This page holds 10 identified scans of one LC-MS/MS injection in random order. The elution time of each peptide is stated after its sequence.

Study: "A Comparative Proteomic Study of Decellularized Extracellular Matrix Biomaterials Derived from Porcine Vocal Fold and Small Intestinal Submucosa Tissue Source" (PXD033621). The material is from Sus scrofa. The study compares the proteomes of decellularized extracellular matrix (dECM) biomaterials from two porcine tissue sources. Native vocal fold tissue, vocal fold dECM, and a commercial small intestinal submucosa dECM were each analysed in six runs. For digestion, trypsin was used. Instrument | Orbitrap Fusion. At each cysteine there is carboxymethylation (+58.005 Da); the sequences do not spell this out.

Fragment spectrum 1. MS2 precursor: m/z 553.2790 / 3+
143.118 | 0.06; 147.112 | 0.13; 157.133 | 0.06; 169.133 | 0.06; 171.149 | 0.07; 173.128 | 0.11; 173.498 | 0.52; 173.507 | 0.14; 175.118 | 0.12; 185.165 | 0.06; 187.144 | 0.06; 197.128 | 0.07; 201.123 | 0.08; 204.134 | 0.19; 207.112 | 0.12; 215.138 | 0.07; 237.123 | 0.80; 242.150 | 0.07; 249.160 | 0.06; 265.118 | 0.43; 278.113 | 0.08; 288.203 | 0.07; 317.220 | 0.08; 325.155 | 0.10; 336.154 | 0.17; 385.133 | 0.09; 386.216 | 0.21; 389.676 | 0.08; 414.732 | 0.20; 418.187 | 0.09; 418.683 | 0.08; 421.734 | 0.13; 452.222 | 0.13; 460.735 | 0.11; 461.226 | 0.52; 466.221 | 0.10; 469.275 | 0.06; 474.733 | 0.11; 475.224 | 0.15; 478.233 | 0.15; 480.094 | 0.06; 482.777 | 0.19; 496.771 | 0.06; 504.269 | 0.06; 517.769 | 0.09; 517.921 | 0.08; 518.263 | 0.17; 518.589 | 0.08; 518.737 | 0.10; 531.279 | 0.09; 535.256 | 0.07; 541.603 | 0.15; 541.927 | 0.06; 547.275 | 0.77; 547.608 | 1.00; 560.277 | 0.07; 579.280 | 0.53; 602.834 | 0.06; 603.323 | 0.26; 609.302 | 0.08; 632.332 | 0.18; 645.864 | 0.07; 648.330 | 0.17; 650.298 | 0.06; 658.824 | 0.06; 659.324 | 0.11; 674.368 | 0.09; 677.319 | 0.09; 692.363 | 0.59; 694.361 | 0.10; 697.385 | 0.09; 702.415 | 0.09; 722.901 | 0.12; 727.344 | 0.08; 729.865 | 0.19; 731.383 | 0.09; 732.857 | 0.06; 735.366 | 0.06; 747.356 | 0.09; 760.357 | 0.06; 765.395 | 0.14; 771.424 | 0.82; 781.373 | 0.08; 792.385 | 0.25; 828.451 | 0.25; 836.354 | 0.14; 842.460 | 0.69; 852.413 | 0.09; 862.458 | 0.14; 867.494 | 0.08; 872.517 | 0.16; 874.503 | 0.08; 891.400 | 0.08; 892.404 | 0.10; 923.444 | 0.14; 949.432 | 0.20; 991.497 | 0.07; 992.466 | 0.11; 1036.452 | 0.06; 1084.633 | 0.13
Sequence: QASHKDEGILTCIGK (confidence 99%)
Ions assigned:
147.112 y1
204.134 y2
317.220 y3
478.233 y4
579.280 y5
692.363 y6
862.458 y8
991.497 y9
729.865 y13^2+
765.395 y14^2+
609.302 y11-17^2+
535.256 b5-17
650.298 b6-17
325.155 b6-18^2+
389.676 b7-18^2+
836.354 b8-17
418.187 b8-18^2+
418.683 b8-17^2+
949.432 b9-17
474.733 b9-18^2+
475.224 b9-17^2+
531.279 b10-18^2+
747.356 b14-18^2+
547.275 prec-18^3+
547.608 prec-17^3+
Recorded at 35.7 min

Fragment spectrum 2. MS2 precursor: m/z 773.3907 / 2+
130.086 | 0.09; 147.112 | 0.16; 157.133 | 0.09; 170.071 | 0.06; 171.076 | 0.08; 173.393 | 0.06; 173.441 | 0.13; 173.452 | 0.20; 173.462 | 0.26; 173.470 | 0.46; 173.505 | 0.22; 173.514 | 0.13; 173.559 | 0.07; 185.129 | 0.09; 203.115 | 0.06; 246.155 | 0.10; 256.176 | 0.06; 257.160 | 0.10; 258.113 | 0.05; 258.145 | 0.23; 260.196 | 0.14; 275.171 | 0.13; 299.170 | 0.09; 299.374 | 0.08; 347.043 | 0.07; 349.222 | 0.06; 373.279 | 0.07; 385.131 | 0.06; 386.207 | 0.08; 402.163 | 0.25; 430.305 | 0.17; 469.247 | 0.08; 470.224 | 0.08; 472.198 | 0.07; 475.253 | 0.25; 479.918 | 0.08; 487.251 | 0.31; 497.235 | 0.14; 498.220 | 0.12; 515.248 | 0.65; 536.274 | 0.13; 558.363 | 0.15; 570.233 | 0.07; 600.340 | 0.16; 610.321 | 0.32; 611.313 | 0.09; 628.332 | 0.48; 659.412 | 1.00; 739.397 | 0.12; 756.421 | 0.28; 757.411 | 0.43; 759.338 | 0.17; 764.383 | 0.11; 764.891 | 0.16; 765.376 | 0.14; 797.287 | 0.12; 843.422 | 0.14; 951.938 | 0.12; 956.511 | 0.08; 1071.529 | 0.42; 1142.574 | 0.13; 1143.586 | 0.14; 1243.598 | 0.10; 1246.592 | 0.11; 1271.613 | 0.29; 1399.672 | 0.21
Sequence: VRELESELDAEQK (confidence 99%)
Ions assigned:
147.112 y1
275.171 y2
475.253 y4
256.176 b2
843.422 b7
956.511 b8
1071.529 b9
536.274 b9^2+
1142.574 b10
1271.613 b11
1399.672 b12
130.086 y1-17
257.160 y2-18
258.145 y2-17
386.207 y3-18
610.321 b5-17
764.383 prec-18^2+
764.891 prec-17^2+
1143.586 b10 M+1
Recorded at 30.6 min

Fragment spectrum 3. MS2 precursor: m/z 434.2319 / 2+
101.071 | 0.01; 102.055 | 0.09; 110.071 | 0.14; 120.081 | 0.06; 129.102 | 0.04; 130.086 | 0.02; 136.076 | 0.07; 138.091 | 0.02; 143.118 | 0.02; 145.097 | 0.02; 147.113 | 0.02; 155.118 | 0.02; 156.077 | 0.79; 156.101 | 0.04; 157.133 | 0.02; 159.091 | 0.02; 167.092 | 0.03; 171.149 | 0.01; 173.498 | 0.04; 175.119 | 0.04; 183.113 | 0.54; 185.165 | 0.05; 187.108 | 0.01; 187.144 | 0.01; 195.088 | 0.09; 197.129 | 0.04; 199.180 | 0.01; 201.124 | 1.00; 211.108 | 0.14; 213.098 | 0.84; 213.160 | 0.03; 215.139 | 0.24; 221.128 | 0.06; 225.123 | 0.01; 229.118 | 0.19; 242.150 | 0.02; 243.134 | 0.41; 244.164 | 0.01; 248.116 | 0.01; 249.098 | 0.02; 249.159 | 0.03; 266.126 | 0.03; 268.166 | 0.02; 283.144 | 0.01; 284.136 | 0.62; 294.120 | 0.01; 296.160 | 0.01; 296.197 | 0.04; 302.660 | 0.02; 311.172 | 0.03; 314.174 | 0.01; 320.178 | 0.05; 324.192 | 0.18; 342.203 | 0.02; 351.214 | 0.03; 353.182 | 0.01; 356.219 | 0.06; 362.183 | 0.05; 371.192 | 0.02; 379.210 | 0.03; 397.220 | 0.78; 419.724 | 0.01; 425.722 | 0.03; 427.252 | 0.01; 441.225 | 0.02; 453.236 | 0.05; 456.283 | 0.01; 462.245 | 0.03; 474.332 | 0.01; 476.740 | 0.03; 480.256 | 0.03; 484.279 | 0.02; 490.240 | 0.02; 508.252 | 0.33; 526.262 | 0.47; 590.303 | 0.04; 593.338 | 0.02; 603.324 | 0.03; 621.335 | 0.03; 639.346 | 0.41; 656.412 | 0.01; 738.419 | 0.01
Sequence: EVLELAGH (confidence 99%)
Ions assigned:
156.077 y1
213.098 y2
284.136 y3
397.220 y4
526.262 y5
639.346 y6
320.178 y6^2+
738.419 y7
229.118 b2
342.203 b3
195.088 y2-18
266.126 y3-18
379.210 y4-18
508.252 y5-18
621.335 y6-18
311.172 y6-18^2+
211.108 b2-18
324.192 b3-18
453.236 b4-18
102.055 a1
201.124 a2
425.722 prec-17^2+
185.165 VL-28 internal
213.160 VL internal
215.139 LE-28 internal
225.123 LE-18 internal
242.150 LAG internal
243.134 LE internal
296.160 ELA-18 internal
314.174 ELA internal
356.219 LEL internal
371.192 ELAG internal
110.071 H immonium
Recorded at 43.7 min

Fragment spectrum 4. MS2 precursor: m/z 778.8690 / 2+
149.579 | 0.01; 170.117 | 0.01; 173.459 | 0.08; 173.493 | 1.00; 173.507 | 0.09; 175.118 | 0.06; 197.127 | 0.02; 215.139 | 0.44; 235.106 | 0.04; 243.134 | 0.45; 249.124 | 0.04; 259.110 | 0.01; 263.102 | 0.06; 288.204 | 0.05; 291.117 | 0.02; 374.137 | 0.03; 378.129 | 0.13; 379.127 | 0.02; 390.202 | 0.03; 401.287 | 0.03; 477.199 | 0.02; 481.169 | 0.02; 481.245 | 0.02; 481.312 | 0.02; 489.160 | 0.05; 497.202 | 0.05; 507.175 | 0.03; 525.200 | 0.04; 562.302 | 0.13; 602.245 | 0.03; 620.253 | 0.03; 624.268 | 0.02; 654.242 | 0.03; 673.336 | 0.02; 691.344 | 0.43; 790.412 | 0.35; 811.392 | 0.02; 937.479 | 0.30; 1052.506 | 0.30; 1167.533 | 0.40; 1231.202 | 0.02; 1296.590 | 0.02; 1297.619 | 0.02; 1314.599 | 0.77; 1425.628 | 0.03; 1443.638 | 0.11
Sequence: IEFDDFVECLLR (confidence 99%)
Ions assigned:
175.118 y1
288.204 y2
401.287 y3
562.302 y4
691.344 y5
790.412 y6
937.479 y7
1052.506 y8
1167.533 y9
1314.599 y10
1443.638 y11
243.134 b2
390.202 b3
620.253 b5
673.336 y5-18
1296.590 y10-18
1425.628 y11-18
602.245 b5-18
215.139 a2
235.106 FD-28 internal
263.102 FD internal
378.129 FDD internal
477.199 DDFV internal
507.175 EFDD internal
525.200 FDDF internal
Recorded at 146.2 min

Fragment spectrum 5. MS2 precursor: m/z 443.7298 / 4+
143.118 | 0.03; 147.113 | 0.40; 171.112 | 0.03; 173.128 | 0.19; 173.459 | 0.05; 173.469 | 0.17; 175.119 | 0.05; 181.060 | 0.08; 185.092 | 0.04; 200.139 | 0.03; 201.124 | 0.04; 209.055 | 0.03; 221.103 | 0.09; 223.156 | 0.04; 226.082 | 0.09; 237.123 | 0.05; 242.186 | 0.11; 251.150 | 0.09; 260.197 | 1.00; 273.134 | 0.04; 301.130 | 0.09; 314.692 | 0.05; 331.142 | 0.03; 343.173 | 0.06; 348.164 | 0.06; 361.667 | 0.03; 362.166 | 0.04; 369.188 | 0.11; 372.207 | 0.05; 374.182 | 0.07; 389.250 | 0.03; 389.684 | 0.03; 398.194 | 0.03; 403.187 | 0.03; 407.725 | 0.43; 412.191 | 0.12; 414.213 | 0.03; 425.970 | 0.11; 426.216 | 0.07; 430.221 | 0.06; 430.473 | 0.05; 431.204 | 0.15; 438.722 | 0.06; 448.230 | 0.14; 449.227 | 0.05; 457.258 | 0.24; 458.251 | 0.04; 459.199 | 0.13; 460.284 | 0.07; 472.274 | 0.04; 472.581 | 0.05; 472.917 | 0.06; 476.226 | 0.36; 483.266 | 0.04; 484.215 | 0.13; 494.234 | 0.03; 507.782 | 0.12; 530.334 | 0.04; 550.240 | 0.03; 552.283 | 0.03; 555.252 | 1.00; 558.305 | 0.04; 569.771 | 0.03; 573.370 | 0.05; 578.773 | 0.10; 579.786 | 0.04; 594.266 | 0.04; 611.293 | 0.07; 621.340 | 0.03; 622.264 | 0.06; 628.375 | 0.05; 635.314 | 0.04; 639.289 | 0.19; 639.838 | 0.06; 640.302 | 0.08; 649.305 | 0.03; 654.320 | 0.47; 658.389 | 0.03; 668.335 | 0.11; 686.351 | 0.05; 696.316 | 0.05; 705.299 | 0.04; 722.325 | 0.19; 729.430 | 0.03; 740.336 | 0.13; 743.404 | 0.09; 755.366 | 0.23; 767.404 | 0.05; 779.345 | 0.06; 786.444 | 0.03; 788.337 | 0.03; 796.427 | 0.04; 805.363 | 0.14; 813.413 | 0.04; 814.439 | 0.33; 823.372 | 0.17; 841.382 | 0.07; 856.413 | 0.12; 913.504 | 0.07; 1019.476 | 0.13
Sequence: ENLHYTTVADRPDIK (confidence 99%)
Ions assigned:
147.113 y1
260.197 y2
472.274 y4
628.375 y5
314.692 y5^2+
743.404 y6
372.207 y6^2+
814.439 y7
407.725 y7^2+
913.504 y8
457.258 y8^2+
507.782 y9^2+
558.305 y10^2+
639.838 y11^2+
472.581 y12^3+
494.234 b4
242.186 y2-18
796.427 y7-18
226.082 b2-18
476.226 b4-18
639.289 b5-18
740.336 b6-18
841.382 b7-18
343.173 ADR internal
369.188 DRP internal
414.213 LHY internal
484.215 DRPD internal
472.917 y12^3+ M+1
Recorded at 30.6 min

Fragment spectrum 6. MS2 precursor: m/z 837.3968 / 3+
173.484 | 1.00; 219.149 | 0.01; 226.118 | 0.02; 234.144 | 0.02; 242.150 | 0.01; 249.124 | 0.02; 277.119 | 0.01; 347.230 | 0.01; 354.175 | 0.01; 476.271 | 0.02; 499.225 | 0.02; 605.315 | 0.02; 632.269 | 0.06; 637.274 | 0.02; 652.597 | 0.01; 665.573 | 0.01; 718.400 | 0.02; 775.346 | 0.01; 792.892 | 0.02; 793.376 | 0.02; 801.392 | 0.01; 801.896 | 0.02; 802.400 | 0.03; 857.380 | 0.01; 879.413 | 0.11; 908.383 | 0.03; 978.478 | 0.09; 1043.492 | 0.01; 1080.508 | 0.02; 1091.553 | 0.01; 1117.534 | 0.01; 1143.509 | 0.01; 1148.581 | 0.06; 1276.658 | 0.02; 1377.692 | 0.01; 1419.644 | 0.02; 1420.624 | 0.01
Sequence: EFPAGQYDPQTGAGLVCIEELSK (confidence 99%)
Ions assigned:
234.144 y2
347.230 y3
476.271 y4
605.315 y5
718.400 y6
879.413 y7
978.478 y8
1091.553 y9
1148.581 y10
1276.658 y12
1377.692 y13
801.896 y15^2+
1117.534 y21^2+
277.119 b2
908.383 b8
1419.644 b14
792.892 y15-18^2+
775.346 b7-18
249.124 a2
226.118 PAG internal
242.150 AGL internal
354.175 PAGQ internal
632.269 PAGQYD internal
802.400 y15^2+ M+1
Recorded at 109.9 min

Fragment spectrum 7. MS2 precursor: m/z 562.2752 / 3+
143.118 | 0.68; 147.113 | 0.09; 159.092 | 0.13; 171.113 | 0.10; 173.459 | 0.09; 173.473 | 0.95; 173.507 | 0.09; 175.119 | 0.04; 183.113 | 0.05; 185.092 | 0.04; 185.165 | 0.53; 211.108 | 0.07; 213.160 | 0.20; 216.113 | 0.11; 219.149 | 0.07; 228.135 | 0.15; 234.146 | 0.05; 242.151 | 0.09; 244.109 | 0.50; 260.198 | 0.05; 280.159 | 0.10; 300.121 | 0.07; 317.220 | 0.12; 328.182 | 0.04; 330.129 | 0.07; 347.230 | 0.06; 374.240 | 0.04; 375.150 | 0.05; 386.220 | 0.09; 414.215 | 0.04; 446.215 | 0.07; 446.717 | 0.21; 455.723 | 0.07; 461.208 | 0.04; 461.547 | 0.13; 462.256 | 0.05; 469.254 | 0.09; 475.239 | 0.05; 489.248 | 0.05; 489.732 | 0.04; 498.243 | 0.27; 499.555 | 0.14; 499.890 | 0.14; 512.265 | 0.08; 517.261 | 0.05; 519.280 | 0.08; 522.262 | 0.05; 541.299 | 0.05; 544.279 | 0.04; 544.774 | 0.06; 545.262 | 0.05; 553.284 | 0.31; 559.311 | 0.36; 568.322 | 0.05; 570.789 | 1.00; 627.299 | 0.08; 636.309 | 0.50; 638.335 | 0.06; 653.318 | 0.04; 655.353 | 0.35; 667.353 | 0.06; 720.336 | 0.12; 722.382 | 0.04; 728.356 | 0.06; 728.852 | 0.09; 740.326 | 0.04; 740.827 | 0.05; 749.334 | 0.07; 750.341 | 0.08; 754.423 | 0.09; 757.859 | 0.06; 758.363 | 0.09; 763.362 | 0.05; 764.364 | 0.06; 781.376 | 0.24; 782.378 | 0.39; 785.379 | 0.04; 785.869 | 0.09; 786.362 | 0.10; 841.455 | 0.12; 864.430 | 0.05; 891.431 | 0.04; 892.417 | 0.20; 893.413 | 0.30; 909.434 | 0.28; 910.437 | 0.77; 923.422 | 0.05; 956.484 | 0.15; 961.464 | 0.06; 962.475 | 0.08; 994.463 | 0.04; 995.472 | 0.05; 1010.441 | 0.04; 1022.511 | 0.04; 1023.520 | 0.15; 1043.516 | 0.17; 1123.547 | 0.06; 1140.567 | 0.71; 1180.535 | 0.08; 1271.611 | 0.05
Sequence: GIGWMPSDSVSVNHAK (confidence 99%)
Ions assigned:
147.113 y1
469.254 y4
568.322 y5
655.353 y6
328.182 y6^2+
754.423 y7
841.455 y8
956.484 y9
1043.516 y10
522.262 y10^2+
1140.567 y11
570.789 y11^2+
1271.611 y12
636.309 y12^2+
757.859 y14^2+
171.113 b2
228.135 b3
414.215 b4
545.262 b5
1123.547 y11-17
627.299 y12-18^2+
720.336 y13-18^2+
143.118 a2
386.220 a4
517.261 a5
300.121 PSD internal
375.150 GWM internal
159.092 W immonium
758.363 y14^2+ M+1
Recorded at 56.0 min

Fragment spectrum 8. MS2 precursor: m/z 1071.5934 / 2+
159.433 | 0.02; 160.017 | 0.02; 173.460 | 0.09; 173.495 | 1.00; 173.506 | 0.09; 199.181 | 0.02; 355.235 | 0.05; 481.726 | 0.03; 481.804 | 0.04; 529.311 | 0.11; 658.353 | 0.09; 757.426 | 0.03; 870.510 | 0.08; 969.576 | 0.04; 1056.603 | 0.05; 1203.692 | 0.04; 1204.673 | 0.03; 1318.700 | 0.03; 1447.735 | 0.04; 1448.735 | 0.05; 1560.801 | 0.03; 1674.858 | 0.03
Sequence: ILQLNLEDFSVLVEPGVTR (confidence 99%)
Ions assigned:
529.311 y5
658.353 y6
757.426 y7
870.510 y8
969.576 y9
1056.603 y10
1203.692 y11
1318.700 y12
1447.735 y13
1560.801 y14
1674.858 y15
355.235 b3
199.181 a2
1448.735 y13 M+1
Recorded at 137.7 min

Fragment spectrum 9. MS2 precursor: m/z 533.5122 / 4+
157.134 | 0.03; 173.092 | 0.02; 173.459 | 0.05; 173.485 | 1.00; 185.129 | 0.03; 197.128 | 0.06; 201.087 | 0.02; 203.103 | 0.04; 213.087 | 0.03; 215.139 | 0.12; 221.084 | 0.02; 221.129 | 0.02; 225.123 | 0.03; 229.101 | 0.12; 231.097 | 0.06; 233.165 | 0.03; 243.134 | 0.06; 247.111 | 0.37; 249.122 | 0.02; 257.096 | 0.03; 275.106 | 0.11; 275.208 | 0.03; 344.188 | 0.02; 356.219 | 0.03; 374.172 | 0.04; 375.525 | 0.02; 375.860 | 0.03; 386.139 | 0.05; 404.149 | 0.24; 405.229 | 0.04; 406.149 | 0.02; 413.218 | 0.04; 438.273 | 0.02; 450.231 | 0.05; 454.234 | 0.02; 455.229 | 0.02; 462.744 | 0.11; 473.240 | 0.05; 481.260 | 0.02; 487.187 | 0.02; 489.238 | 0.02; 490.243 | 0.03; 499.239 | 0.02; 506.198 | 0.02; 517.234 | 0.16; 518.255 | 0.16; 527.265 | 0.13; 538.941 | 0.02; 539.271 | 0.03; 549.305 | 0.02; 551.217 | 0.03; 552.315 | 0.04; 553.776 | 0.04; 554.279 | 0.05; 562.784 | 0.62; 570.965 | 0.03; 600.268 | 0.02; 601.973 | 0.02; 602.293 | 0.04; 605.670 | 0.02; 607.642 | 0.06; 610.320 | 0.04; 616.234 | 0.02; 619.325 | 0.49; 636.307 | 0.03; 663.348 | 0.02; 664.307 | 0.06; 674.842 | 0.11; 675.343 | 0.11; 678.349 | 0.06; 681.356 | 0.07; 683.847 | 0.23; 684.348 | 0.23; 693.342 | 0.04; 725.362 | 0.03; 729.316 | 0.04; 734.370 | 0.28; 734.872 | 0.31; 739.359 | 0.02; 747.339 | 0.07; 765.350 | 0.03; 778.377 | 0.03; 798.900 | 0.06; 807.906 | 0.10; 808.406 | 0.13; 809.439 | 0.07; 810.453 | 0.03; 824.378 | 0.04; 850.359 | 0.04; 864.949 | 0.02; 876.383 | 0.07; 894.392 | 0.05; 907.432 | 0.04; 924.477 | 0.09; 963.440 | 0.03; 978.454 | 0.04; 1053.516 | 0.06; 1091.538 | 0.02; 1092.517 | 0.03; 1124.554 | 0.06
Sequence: CLELFTELAEDKENYKK (confidence 99%)
Ions assigned:
275.208 y2
438.273 y3
552.315 y4
681.356 y5
405.229 y6^2+
924.477 y7
462.744 y7^2+
1053.516 y8
527.265 y8^2+
1124.554 y9
562.784 y9^2+
375.525 y9^3+
619.325 y10^2+
413.218 y10^3+
683.847 y11^2+
734.370 y12^2+
807.906 y13^2+
538.941 y13^3+
275.106 b2
404.149 b3
517.234 b4
664.307 b5
765.350 b6
894.392 b7
663.348 y5-18
454.234 y7-17^2+
518.255 y8-18^2+
553.776 y9-18^2+
610.320 y10-18^2+
674.842 y11-18^2+
725.362 y12-18^2+
798.900 y13-18^2+
257.096 b2-18
386.139 b3-18
747.339 b6-18
876.383 b7-18
247.111 a2
489.238 a4
636.307 a5
157.134 LA-28 internal
173.092 AE-28 internal
185.129 LA internal
201.087 AE internal
203.103 TE-28 internal
213.087 TE-18 internal
215.139 LE-28 internal
221.129 FT-28 internal
225.123 LE-18 internal
231.097 TE internal
243.134 LE internal
249.122 FT internal
356.219 LEL internal
375.860 y9^3+ M+1
539.271 y13^3+ M+1
554.279 y9-18^2+ M+1
675.343 y11-18^2+ M+1
684.348 y11^2+ M+1
734.872 y12^2+ M+1
808.406 y13^2+ M+1
Recorded at 82.8 min

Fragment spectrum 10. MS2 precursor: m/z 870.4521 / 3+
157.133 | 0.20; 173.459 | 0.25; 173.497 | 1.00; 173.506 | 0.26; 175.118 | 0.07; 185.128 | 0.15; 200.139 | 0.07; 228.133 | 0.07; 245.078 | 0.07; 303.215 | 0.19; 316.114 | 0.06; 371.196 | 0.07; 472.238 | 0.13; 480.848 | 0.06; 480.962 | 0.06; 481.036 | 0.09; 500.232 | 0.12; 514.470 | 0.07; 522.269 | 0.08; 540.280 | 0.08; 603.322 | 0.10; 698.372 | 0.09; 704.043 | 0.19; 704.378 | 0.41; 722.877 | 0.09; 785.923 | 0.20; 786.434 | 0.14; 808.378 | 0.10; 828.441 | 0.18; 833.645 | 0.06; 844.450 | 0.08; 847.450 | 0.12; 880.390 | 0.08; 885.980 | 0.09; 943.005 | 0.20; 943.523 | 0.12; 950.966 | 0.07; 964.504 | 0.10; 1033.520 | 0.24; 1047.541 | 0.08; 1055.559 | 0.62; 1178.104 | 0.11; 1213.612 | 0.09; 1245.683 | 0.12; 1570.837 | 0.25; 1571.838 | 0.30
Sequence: ALADEPQNSLPDIVIWMLQGDKR (confidence 99%)
Ions assigned:
175.118 y1
303.215 y2
603.322 y5
847.450 y7
1033.520 y8
1245.683 y10
1570.837 y13
785.923 y13^2+
885.980 y15^2+
943.005 y16^2+
1055.559 y18^2+
185.128 b2
371.196 b4
500.232 b5
157.133 a2
472.238 a5
316.114 ADE internal
540.280 PQNSL internal
1571.838 y13 M+1
Recorded at 139.6 min